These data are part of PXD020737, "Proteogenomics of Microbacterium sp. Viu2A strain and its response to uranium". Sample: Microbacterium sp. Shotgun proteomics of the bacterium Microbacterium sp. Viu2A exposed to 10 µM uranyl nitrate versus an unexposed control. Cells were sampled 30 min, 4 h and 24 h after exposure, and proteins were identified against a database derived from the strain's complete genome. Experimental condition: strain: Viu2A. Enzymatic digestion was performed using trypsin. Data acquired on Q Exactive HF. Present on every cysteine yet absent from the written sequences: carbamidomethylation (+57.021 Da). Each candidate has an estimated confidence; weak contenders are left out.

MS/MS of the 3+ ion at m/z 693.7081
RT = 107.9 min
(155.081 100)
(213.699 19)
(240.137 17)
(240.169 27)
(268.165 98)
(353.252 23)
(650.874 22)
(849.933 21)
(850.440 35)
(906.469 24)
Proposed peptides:
* GPLIAPDDVREVITGIEER | 60%
Neutral mass: 2078.102 Da
Peaks accounted for:
155.081,b2
268.165,b3
850.440,y15^2+i
240.169,a3
906.469,y16^2
650.874,y11^2
849.933,y15^2